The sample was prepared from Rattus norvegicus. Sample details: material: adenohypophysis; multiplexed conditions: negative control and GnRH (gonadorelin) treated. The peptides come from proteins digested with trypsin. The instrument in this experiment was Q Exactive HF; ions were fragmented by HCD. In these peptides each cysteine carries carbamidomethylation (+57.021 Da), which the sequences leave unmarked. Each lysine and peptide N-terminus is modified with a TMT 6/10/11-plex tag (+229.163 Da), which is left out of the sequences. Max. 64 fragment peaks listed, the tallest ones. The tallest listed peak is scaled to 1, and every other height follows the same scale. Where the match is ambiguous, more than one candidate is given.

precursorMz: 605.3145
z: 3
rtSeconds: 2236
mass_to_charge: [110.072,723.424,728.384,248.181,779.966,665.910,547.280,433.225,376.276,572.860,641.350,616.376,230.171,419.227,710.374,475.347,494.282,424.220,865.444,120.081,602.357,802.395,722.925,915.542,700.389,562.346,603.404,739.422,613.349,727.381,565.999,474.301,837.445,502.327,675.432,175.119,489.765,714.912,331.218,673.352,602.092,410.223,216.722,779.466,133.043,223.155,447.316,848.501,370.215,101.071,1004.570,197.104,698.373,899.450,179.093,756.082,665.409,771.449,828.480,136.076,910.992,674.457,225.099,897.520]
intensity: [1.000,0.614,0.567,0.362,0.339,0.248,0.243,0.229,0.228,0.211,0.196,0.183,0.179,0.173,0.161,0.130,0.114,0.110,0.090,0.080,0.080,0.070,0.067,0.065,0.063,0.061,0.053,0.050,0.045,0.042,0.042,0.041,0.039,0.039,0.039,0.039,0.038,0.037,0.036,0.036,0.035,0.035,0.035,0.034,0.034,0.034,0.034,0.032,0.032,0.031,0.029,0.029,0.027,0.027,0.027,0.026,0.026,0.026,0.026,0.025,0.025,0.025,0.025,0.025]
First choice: QWEELCHQVSLR (prob. 0.99)
Molecular formula: C76[13C]4H125N22[15N]O23S
Calculated mass: 1812.9144 Da
Mass error: +4.0 ppm
Order not fixed by the main ion series: Q1-E3, V9-L11
Explained peaks:
- immonium Q, 101.071
- immonium H, 110.072
- immonium C(cam), 133.043
- y1, 175.119
- tag ion, 230.171
- y6 2+, 370.215
- y4, 474.301
- y5, 602.357
- b3, 673.352
- y6, 739.422
- b4, 802.395
- y7, 899.450